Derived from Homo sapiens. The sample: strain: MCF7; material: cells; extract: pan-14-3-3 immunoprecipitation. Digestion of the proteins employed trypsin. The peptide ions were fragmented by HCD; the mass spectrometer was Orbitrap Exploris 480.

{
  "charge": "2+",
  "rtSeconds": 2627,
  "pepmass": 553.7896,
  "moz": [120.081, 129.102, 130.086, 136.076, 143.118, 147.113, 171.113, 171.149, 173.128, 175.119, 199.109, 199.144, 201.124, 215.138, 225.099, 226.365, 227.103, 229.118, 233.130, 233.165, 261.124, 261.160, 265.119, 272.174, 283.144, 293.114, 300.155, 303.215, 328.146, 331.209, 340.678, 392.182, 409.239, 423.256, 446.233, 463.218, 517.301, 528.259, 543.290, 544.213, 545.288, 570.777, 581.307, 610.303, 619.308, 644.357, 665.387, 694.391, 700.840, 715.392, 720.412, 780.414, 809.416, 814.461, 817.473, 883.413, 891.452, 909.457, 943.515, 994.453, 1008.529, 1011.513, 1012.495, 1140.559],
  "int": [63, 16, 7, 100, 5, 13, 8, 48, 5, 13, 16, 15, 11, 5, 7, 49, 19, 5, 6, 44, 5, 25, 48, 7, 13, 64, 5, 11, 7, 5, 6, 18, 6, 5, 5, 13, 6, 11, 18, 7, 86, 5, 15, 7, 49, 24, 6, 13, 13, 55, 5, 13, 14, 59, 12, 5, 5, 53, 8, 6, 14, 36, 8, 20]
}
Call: YEVAVPLC[Carbamidomethyl]R 0.99
Calculated mass: 1105.5590 Da
Bonds covered: 5 of 8
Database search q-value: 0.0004
Protein's organism: Homo sapiens
Observed mass: 1105.565 Da
Peaks accounted for:
y1 +R	175.119
y4 +PLC[Carbamidomethyl]	545.288
y5 +V	644.357
y6 +A	715.392
y7 +V	814.461
b2 +YE	293.114
b3 +V	392.182
b4 +A	463.218
y4-NH3	528.259
a2	265.119
int(EVA)	300.155
immonium Y	136.076
Probable second peptide in the scan: IFYPETTDIYDRK/3 at m/z 554.28, with y1 147.113, b2 261.160, y2 303.215, y4 581.307, y5 694.391, y6 809.416, y8 1011.513, y9 1140.559